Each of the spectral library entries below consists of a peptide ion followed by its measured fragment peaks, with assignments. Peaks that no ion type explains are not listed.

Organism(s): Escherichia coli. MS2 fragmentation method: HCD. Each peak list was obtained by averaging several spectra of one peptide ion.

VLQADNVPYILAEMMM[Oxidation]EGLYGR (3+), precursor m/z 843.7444
101.072	31	Imm-Q
102.056	11	Imm-E
104.053	25	Imm-M
136.076	49	Imm-Y
157.134	18	internal LA-CO
175.119	41	y1
185.129	26	internal LA
185.165	41	a2
201.087	25	internal AE
213.160	29	b2
227.176	11	internal IL
232.141	85	y2
233.129	26	internal PY-CO
242.150	19	internal LQ
261.124	45	internal PY
277.086	10	internal M[Oxidation]E
301.115	12	internal ADN
314.171	16	internal LAE
341.219	27	b3
374.209	39	internal PYI
395.205	60	y3
400.183	16	internal ADNV
487.293	15	internal PYIL
508.290	18	y4
565.310	88	y5
624.298	19	b6-NH3
641.325	27	b6
687.372	18	internal PYILAE
694.353	53	y6
723.369	31	b7-NH3
740.395	100	b7
777.391	40	y7-CH4SO
837.448	10	b8
841.383	43	y7
908.431	65	y8-CH4SO
972.430	51	y8
1000.511	49	b9
1039.472	45	y9-CH4SO
1103.470	36	y9
1113.595	31	b10
1168.515	43	y10-CH4SO
1232.513	31	y10
1239.551	44	y11-CH4SO
1303.548	30	y11
1352.636	27	y12-CH4SO
1416.637	22	y12
1725.846	11	y15-CH4SO
Conf.: 0.98

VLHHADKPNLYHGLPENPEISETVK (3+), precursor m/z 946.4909
110.071	100	Imm-H
129.102	24	y1-H2O
130.086	14	y1-NH3
136.076	7	Imm-Y
147.113	33	y1
185.165	9	a2
195.088	11	internal HG
199.108	9	internal PE-CO
209.104	11	internal HA
227.103	23	internal PE
244.093	16	internal EN
246.182	13	y2
247.131	9	internal HH-CO
251.151	7	internal LH
275.125	20	internal HH
308.172	9	internal HGL
324.130	8	internal HAD
325.186	7	internal PNL
332.209	11	b3-H2O
347.230	14	y3
350.219	69	b3
452.229	8	internal HADK
459.285	15	a4
461.190	7	internal HHAD
476.273	8	y4
487.282	12	b4
558.311	8	b5
563.304	28	y5
567.238	16	internal PENPE
673.346	12	b6
676.391	8	y6
741.887	9	b13++
798.427	13	b14++
801.440	7	b7
902.487	23	y8
911.479	8	b16++
968.504	11	b17++
1016.529	12	y9
1081.561	9	b19++
1242.622	30	y11
1288.691	8	b11
1412.740	8	y13
1413.743	9	y13 13C
Conf.: 0.99

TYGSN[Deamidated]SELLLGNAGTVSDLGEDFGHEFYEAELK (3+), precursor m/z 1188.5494
260.197	49	y2
265.118	53	b2
322.140	26	b3
371.229	13	y3-H2O
389.240	17	y3
409.172	14	b4
445.193	17	internal N[Deamidated]SEL
460.276	43	y4
524.197	12	b5
589.323	25	y5
593.220	12	b6-H2O
722.261	21	b7-H2O
740.270	12	b7
752.389	28	y6
835.346	36	b8-H2O
835.870	16	y14++
836.360	26	y14++ 13C
853.354	19	b8
892.412	21	y15++
899.451	36	y7
948.431	36	b9-H2O
966.441	22	b9
993.443	31	y17++
1028.493	31	y8
1042.978	16	y18++
1043.484	24	y18++ 13C
1061.514	22	b10-H2O
1079.524	16	b10
1093.499	13	y19++
1122.011	42	y20++
1157.531	31	y21++
1165.552	19	y9
1214.557	20	y22++
1222.574	37	y10
1234.065	14	y23-H2O++
1234.553	26	y23-NH3++
1243.069	100	y23++
1291.100	19	y24-NH3++
1299.610	71	y24++
1347.640	14	y25-NH3++
1356.148	42	y25++
1369.642	42	y11
1412.697	19	y26++
1484.667	28	y12
1670.737	59	y14
1783.813	36	y15
1898.845	19	y16
1985.886	50	y17
2084.954	14	y18
Conf.: 0.99